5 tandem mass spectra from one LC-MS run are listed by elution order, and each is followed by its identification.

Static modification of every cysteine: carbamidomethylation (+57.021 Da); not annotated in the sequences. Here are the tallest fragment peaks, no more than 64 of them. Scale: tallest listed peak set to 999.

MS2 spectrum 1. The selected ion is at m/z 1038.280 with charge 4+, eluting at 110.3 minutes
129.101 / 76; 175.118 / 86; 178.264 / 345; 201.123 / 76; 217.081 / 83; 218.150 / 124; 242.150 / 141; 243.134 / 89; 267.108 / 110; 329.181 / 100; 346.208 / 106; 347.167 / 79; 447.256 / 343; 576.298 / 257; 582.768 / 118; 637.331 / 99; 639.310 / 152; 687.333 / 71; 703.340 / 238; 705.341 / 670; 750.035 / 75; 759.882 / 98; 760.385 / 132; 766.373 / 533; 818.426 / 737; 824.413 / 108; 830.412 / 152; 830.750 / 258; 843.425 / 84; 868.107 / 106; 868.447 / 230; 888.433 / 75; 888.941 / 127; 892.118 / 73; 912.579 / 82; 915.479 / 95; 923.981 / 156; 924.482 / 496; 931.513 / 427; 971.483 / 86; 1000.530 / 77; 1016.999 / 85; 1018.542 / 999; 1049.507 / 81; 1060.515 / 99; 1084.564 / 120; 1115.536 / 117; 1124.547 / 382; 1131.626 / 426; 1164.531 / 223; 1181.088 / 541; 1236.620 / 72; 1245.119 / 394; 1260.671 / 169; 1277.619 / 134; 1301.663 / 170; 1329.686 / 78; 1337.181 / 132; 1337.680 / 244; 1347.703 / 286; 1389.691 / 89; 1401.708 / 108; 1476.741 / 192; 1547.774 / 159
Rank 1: HEKELEPWDLQLQEKESQIQLAESELSLLEETQAK with an M+1 precursor
Reliability: high, 99%
Labelled peaks:
129.101 / 76 = y(1)-18; 175.118 / 86 = none; 178.264 / 345 = none; 201.123 / 76 = y(2)-17; 217.081 / 83 = int(ES); 218.150 / 124 = y(2); 242.150 / 141 = int(LQ); 243.134 / 89 = int(EL); 267.108 / 110 = b(2); 329.181 / 100 = y(3)-17; 346.208 / 106 = y(3); 347.167 / 79 = none; 447.256 / 343 = y(4); 576.298 / 257 = y(5); 582.768 / 118 = b(9)^2; 637.331 / 99 = b(5); 639.310 / 152 = b(10)^2; 687.333 / 71 = y(6)-18; 703.340 / 238 = b(11)^2; 705.341 / 670 = y(6); 750.035 / 75 = b(18)^3; 759.882 / 98 = b(12)^2; 760.385 / 132 = b(12)^2+i; 766.373 / 533 = b(6); 818.426 / 737 = y(7); 824.413 / 108 = none; 830.412 / 152 = b(20)^3; 830.750 / 258 = b(20)^3+i; 843.425 / 84 = none; 868.107 / 106 = b(21)^3; 868.447 / 230 = b(21)^3+i; 888.433 / 75 = b(14)^2; 888.941 / 127 = b(14)^2+i; 892.118 / 73 = none; 912.579 / 82 = none; 915.479 / 95 = y(24)^3; 923.981 / 156 = none; 924.482 / 496 = none; 931.513 / 427 = y(8); 971.483 / 86 = none; 1000.530 / 77 = y(9)-18; 1016.999 / 85 = b(16)^2; 1018.542 / 999 = y(9); 1049.507 / 81 = b(8); 1060.515 / 99 = b(17)^2; 1084.564 / 120 = none; 1115.536 / 117 = b(18)-18^2; 1124.547 / 382 = b(18)^2; 1131.626 / 426 = y(10); 1164.531 / 223 = b(9); 1181.088 / 541 = b(19)^2; 1236.620 / 72 = none; 1245.119 / 394 = b(20)^2; 1260.671 / 169 = y(11); 1277.619 / 134 = b(10); 1301.663 / 170 = b(21)^2; 1329.686 / 78 = y(12)-18; 1337.181 / 132 = b(22)^2; 1337.680 / 244 = b(22)^2+i; 1347.703 / 286 = y(12); 1389.691 / 89 = none; 1401.708 / 108 = b(23)^2; 1476.741 / 192 = y(13); 1547.774 / 159 = y(14)

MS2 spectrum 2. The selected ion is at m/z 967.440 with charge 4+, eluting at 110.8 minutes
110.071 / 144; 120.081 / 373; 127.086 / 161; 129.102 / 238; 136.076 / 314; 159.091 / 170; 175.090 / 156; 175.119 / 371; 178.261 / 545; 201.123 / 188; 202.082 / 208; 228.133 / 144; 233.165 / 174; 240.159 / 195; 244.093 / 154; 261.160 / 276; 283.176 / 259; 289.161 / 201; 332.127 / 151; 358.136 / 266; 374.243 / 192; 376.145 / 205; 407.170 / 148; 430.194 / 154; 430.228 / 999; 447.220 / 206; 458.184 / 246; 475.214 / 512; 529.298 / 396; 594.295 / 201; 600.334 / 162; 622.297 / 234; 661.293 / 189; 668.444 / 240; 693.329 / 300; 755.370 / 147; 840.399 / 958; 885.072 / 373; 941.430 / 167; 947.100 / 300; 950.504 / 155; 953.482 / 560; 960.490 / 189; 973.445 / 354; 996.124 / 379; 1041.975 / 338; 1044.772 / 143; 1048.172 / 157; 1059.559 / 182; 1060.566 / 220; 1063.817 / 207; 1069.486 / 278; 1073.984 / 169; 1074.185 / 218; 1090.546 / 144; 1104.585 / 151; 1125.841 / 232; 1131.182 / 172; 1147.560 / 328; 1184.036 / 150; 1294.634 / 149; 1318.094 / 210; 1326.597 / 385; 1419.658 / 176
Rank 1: SSSNVWGYFSVGNNGNIHSFSDSQFGHIFAFGENR with an M+1 precursor
Reliability: high, 99%
Labelled peaks:
110.071 / 144 = imm H; 120.081 / 373 = imm F; 127.086 / 161 = none; 129.102 / 238 = none; 136.076 / 314 = imm Y; 159.091 / 170 = imm W; 175.090 / 156 = none; 175.119 / 371 = y(1); 178.261 / 545 = none; 201.123 / 188 = none; 202.082 / 208 = int(SN); 228.133 / 144 = int(NI); 233.165 / 174 = int(IF-28); 240.159 / 195 = none; 244.093 / 154 = b(3)-18; 261.160 / 276 = int(IF); 283.176 / 259 = none; 289.161 / 201 = y(2); 332.127 / 151 = none; 358.136 / 266 = b(4)-18; 374.243 / 192 = none; 376.145 / 205 = b(4); 407.170 / 148 = int(WGY); 430.194 / 154 = none; 430.228 / 999 = none; 447.220 / 206 = a(5); 458.184 / 246 = b(5)-17; 475.214 / 512 = b(5); 529.298 / 396 = none; 594.295 / 201 = none; 600.334 / 162 = none; 622.297 / 234 = y(5); 661.293 / 189 = b(6); 668.444 / 240 = none; 693.329 / 300 = y(6); 755.370 / 147 = y(13)^2; 840.399 / 958 = y(7); 885.072 / 373 = none; 941.430 / 167 = none; 947.100 / 300 = none; 950.504 / 155 = none; 953.482 / 560 = y(8); 960.490 / 189 = none; 973.445 / 354 = y(17)^2; 996.124 / 379 = none; 1041.975 / 338 = y(18)^2; 1044.772 / 143 = none; 1048.172 / 157 = none; 1059.559 / 182 = none; 1060.566 / 220 = none; 1063.817 / 207 = none; 1069.486 / 278 = b(20)-17^2; 1073.984 / 169 = none; 1074.185 / 218 = none; 1090.546 / 144 = y(9); 1104.585 / 151 = none; 1125.841 / 232 = none; 1131.182 / 172 = b(31)^3; 1147.560 / 328 = y(10); 1184.036 / 150 = y(21)^2; 1294.634 / 149 = y(11); 1318.094 / 210 = y(24)-17^2; 1326.597 / 385 = y(24)^2; 1419.658 / 176 = y(26)^2

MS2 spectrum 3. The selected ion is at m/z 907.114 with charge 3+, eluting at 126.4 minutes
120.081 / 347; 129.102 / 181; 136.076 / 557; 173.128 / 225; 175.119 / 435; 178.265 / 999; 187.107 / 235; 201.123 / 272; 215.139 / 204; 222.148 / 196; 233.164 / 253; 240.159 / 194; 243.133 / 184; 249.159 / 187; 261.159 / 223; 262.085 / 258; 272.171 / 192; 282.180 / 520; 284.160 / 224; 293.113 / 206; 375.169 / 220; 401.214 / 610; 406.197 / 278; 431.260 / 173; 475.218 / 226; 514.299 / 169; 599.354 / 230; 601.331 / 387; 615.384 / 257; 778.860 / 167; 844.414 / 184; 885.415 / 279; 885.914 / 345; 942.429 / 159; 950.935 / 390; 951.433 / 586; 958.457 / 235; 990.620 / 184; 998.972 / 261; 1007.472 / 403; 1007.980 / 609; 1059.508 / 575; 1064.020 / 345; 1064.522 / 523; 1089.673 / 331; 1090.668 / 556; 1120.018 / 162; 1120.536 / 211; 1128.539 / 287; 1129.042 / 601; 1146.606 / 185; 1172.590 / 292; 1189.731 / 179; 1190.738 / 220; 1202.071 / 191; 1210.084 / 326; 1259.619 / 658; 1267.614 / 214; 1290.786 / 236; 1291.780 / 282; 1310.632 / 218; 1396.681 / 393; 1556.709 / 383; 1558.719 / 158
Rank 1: VSLYELLMNVCHSLTNNESLPER with an M+1 precursor
Reliability: high, 99%
Labelled peaks:
120.081 / 347 = none; 129.102 / 181 = none; 136.076 / 557 = imm Y; 173.128 / 225 = int(SL-28); 175.119 / 435 = y(1); 178.265 / 999 = none; 187.107 / 235 = b(2); 201.123 / 272 = int(SL); 215.139 / 204 = int(LT); 222.148 / 196 = none; 233.164 / 253 = none; 240.159 / 194 = none; 243.133 / 184 = int(EL); 249.159 / 187 = none; 261.159 / 223 = none; 262.085 / 258 = none; 272.171 / 192 = none; 282.180 / 520 = b(3)-18; 284.160 / 224 = none; 293.113 / 206 = int(YE); 375.169 / 220 = none; 401.214 / 610 = y(3); 406.197 / 278 = int(LYE); 431.260 / 173 = none; 475.218 / 226 = none; 514.299 / 169 = y(4); 599.354 / 230 = none; 601.331 / 387 = y(5); 615.384 / 257 = none; 778.860 / 167 = y(13)^2; 844.414 / 184 = y(7); 885.415 / 279 = y(15)^2; 885.914 / 345 = y(15)^2+i; 942.429 / 159 = y(16)-17^2; 950.935 / 390 = y(16)^2; 951.433 / 586 = y(16)^2+i; 958.457 / 235 = y(8); 990.620 / 184 = none; 998.972 / 261 = y(17)-17^2; 1007.472 / 403 = y(17)^2; 1007.980 / 609 = y(17)^2+i; 1059.508 / 575 = y(9); 1064.020 / 345 = y(18)^2; 1064.522 / 523 = y(18)^2+i; 1089.673 / 331 = none; 1090.668 / 556 = none; 1120.018 / 162 = y(19)-17^2; 1120.536 / 211 = none; 1128.539 / 287 = y(19)^2; 1129.042 / 601 = y(19)^2+i; 1146.606 / 185 = none; 1172.590 / 292 = y(10); 1189.731 / 179 = none; 1190.738 / 220 = none; 1202.071 / 191 = none; 1210.084 / 326 = none; 1259.619 / 658 = y(11); 1267.614 / 214 = none; 1290.786 / 236 = none; 1291.780 / 282 = none; 1310.632 / 218 = none; 1396.681 / 393 = y(12); 1556.709 / 383 = y(13); 1558.719 / 158 = none

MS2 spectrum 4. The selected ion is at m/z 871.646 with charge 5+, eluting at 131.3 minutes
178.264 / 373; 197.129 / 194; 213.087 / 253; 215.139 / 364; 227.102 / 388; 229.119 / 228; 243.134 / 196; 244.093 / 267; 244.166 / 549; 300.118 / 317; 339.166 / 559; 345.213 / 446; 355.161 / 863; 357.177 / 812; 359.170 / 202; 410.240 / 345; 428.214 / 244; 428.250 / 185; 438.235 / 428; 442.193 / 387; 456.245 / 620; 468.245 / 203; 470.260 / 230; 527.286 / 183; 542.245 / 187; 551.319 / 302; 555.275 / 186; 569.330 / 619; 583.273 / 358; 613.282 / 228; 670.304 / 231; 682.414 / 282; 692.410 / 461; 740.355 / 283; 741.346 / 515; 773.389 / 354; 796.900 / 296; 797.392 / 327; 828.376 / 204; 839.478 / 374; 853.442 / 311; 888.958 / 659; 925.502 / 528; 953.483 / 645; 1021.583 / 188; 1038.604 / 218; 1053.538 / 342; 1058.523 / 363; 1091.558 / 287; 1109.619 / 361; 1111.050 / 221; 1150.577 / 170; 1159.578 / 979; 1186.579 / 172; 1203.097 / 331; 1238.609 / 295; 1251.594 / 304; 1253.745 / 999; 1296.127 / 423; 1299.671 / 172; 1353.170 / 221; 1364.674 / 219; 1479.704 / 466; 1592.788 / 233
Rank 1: ELNVIIDQLAVSPEQIDASPDSLEALIDLCHDFPHLTPK with an M+1 precursor
Reliability: high, 99%
Labelled peaks:
178.264 / 373 = none; 197.129 / 194 = none; 213.087 / 253 = int(PD); 215.139 / 364 = a(2); 227.102 / 388 = int(PE); 229.119 / 228 = int(ID); 243.134 / 196 = b(2); 244.093 / 267 = int(DQ); 244.166 / 549 = y(2); 300.118 / 317 = int(SPD); 339.166 / 559 = b(3)-18; 345.213 / 446 = y(3); 355.161 / 863 = int(PEQ); 357.177 / 812 = b(3); 359.170 / 202 = none; 410.240 / 345 = none; 428.214 / 244 = int(DQLA); 428.250 / 185 = a(4); 438.235 / 428 = b(4)-18; 442.193 / 387 = int(SPEQ); 456.245 / 620 = b(4); 468.245 / 203 = int(PEQI); 470.260 / 230 = int(IIDQ); 527.286 / 183 = none; 542.245 / 187 = int(PDSLE); 551.319 / 302 = b(5)-18; 555.275 / 186 = none; 569.330 / 619 = b(5); 583.273 / 358 = int(PEQID); 613.282 / 228 = int(PDSLEA); 670.304 / 231 = none; 682.414 / 282 = b(6); 692.410 / 461 = y(6); 740.355 / 283 = y(12)^2; 741.346 / 515 = none; 773.389 / 354 = y(20)^3; 796.900 / 296 = y(13)^2; 797.392 / 327 = none; 828.376 / 204 = none; 839.478 / 374 = y(7); 853.442 / 311 = y(14)^2; 888.958 / 659 = y(15)^2; 925.502 / 528 = b(8); 953.483 / 645 = y(16)^2; 1021.583 / 188 = none; 1038.604 / 218 = none; 1053.538 / 342 = y(18)^2; 1058.523 / 363 = none; 1091.558 / 287 = y(9); 1109.619 / 361 = b(10); 1111.050 / 221 = y(19)^2; 1150.577 / 170 = y(20)-18^2; 1159.578 / 979 = y(20)^2; 1186.579 / 172 = none; 1203.097 / 331 = y(21)^2; 1238.609 / 295 = y(22)^2; 1251.594 / 304 = y(10); 1253.745 / 999 = none; 1296.127 / 423 = y(23)^2; 1299.671 / 172 = none; 1353.170 / 221 = none; 1364.674 / 219 = y(11); 1479.704 / 466 = y(12); 1592.788 / 233 = y(13)

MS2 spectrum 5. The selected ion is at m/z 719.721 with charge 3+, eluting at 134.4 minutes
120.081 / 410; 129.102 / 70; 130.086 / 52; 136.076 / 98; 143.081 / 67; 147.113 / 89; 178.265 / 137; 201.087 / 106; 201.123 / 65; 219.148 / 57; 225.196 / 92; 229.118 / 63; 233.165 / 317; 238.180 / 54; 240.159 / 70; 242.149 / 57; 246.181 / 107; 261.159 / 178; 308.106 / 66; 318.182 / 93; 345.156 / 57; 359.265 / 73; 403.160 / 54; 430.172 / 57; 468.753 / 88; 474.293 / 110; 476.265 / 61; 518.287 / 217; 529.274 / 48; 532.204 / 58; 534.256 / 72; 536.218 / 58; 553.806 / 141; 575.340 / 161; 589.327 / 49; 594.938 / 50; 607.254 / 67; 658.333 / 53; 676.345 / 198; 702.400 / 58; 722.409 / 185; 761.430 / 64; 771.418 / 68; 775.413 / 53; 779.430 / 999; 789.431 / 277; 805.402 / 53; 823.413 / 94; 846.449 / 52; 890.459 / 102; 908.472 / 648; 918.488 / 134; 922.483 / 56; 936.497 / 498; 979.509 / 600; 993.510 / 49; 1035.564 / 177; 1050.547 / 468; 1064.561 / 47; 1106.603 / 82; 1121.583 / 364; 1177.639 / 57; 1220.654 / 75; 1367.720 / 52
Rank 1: LFGWTAIFVAAAEGFTDIVK with an M+1 precursor
Reliability: high, 99%
Labelled peaks:
120.081 / 410 = imm F; 129.102 / 70 = y(1)-18; 130.086 / 52 = y(1)-17; 136.076 / 98 = none; 143.081 / 67 = int(AA); 147.113 / 89 = y(1); 178.265 / 137 = none; 201.087 / 106 = int(AE); 201.123 / 65 = int(DI-28); 219.148 / 57 = none; 225.196 / 92 = none; 229.118 / 63 = int(DI); 233.165 / 317 = a(2); 238.180 / 54 = none; 240.159 / 70 = none; 242.149 / 57 = int(VAA); 246.181 / 107 = y(2); 261.159 / 178 = b(2); 308.106 / 66 = none; 318.182 / 93 = b(3); 345.156 / 57 = int(GWT); 359.265 / 73 = y(3); 403.160 / 54 = none; 430.172 / 57 = none; 468.753 / 88 = none; 474.293 / 110 = y(4); 476.265 / 61 = none; 518.287 / 217 = none; 529.274 / 48 = none; 532.204 / 58 = none; 534.256 / 72 = none; 536.218 / 58 = none; 553.806 / 141 = none; 575.340 / 161 = y(5); 589.327 / 49 = none; 594.938 / 50 = none; 607.254 / 67 = none; 658.333 / 53 = b(6)-18; 676.345 / 198 = b(6); 702.400 / 58 = none; 722.409 / 185 = y(6); 761.430 / 64 = a(7); 771.418 / 68 = b(7)-18; 775.413 / 53 = none; 779.430 / 999 = y(7); 789.431 / 277 = b(7); 805.402 / 53 = none; 823.413 / 94 = none; 846.449 / 52 = none; 890.459 / 102 = y(8)-18; 908.472 / 648 = y(8); 918.488 / 134 = b(8)-18; 922.483 / 56 = none; 936.497 / 498 = b(8); 979.509 / 600 = y(9); 993.510 / 49 = none; 1035.564 / 177 = b(9); 1050.547 / 468 = y(10); 1064.561 / 47 = none; 1106.603 / 82 = b(10); 1121.583 / 364 = y(11); 1177.639 / 57 = b(11); 1220.654 / 75 = y(12); 1367.720 / 52 = y(13)

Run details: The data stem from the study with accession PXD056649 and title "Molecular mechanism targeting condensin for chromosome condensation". The sample derives from Saccharomyces cerevisiae. Crosslinking mass spectrometry of recombinant budding yeast proteins to map how the shugoshin Sgo1 binds the condensin subunit Ycg1. Full-length Sgo1 with the condensin holo-complex, and an Sgo1 fragment (350-590) with a Ycg1-Brn1 subcomplex, were crosslinked with BS3 or EDC and the crosslinked bands were digested and analysed. Purified proteins crosslinked with BS3 (or EDC/NHS), resolved by SDS-PAGE, bands reduced, alkylated, digested with GluC plus trypsin or trypsin only; EASY-Spray 50 cm C18 nanoLC, Orbitrap Fusion Lumos, high/high MS and MS2 in Orbitrap. Experimental condition: material: recombinant full-length Sgo1 with condensin holo-complex; treatment: BS3 crosslinking; extract: gel band, GluC then trypsin digest. The peptides come from proteins digested with trypsin. Measurements were performed with Orbitrap Fusion Lumos as the instrument.